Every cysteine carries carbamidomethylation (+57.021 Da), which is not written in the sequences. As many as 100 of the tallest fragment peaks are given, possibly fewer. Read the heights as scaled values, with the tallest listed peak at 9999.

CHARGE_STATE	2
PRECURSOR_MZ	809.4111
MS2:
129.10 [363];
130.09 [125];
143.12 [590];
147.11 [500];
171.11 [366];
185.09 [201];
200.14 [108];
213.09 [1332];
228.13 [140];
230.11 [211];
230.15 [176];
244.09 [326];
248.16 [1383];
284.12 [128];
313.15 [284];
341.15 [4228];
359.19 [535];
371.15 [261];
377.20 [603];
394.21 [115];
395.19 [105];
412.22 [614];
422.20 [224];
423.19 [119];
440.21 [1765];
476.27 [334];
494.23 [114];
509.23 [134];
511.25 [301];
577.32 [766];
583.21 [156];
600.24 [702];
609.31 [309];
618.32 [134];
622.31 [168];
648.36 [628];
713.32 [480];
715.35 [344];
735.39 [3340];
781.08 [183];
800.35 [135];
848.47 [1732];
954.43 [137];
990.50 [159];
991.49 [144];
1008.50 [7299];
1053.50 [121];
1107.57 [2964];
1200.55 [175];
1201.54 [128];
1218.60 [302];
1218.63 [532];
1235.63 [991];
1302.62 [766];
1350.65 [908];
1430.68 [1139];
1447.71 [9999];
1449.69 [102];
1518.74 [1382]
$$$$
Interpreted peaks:
y1-H2O 129.10
y1-NH3 130.09
a2 143.12
y1 147.11
b2 171.11
int. PD-CO 185.09
int. QV-CO 200.14
int. PD 213.09
int. QV 228.13
y2-H2O 230.15
int. DQ 244.09
y2 248.16
int. APD 284.12
int. PDQ 341.15
y3-H2O 359.19
y3 377.20
int. PDQV 440.21
y4 476.27
b5-NH3 494.23
b5 511.25
y5 577.32
int. PDQVC 600.24
y11-H2O²⁺ 609.31
y11²⁺ 618.32
y6 648.36
int. PDQVCI 713.32
y13-H2O²⁺ 715.35
y7 735.39
y8 848.47
y9-H2O 990.50
y9 1008.50
y10 1107.57
y11-NH3 1218.60
y11 1235.63
y12 1350.65
y13-NH3 1430.68
y13 1447.71
y14 1518.74
Candidate peptides:
1) VAPDQVCISATVETK, high, 99%
Elemental formula: C68H116N18O25S | Calculated monoisotopic mass: 1616.8080 Da | Precursor mass error: -0.2 ppm | Share of listed intensity explained: 91% | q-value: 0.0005 | Observed mass: 1616.808 Da | Order taken from the database: none

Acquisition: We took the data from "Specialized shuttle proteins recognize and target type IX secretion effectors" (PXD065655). Species sampled: Flavobacterium johnsoniae. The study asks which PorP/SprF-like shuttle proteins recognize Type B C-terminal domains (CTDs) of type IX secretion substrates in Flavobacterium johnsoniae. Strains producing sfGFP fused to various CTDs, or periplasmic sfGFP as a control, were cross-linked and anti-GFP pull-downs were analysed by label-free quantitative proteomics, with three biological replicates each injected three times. Recorded for this sample: strain: CJ1827 (streptomycin-resistant derivative of ATCC 17061); material: cell lysate; medium: Casitone Yeast Extract (CYE); extract: anti-GFP co-immunoprecipitation after DSSO cross-linking. Protein digestion was performed with trypsin. Acquired on Q Exactive Plus. Fragments with a clear isotope pattern were recalculated as singly charged ions.